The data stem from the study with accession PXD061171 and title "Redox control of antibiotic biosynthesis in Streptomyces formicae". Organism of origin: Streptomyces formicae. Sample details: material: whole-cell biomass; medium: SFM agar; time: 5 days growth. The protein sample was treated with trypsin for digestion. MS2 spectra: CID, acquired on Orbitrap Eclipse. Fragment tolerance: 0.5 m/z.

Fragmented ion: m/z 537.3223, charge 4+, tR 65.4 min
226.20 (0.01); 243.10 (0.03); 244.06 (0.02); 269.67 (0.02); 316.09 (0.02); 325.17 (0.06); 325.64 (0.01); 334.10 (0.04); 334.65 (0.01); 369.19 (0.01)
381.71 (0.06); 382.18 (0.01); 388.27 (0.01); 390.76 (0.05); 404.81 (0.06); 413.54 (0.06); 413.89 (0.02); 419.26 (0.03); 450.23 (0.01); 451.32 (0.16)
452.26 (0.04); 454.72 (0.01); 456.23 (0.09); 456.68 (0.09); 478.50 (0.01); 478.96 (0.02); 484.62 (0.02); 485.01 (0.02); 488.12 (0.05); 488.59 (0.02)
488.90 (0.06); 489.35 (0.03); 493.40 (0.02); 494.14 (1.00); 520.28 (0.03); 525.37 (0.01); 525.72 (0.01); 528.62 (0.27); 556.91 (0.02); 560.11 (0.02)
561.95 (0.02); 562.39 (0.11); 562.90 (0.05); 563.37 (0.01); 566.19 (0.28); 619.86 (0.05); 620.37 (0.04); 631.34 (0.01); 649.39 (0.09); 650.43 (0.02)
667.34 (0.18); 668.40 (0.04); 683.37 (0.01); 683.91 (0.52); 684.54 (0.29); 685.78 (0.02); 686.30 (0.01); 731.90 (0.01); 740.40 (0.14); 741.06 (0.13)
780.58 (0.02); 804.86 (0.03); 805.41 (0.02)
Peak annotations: 451.32 y1, 667.34 y3, 390.76 y4 2+, 404.81 b2 2+, 488.90 b4 2+, 562.39 b5 2+, 619.86 b6 2+, 683.91 b7 2+, 740.40 b8 2+, 520.28 y2-H2O, 649.39 y3-H2O, 452.26 y1 13C, 668.40 y3 13C
Best hit: (+304.21)-K(+304.21)APAFDQLESK(+304.21)
Probability correct: 99%
PTMs: a TMTpro tag on the N-terminus, a TMTpro tag on K1 and a TMTpro tag on K11
Chemical formula: C79[13C]21H163N17[15N]6O27
Theoretical neutral mass: 2145.2615 Da
Error: -0.7 ppm
Intensity explained: 33%
Bonds covered: 7 of 10
Source protein: ATP synthase subunit beta (atpD, A0A291QFM2)
Taxon: Streptomyces formicae
Observed mass: 2145.260 Da
Residues the ladder does not order: K1-A2, P3-A4, E9-S10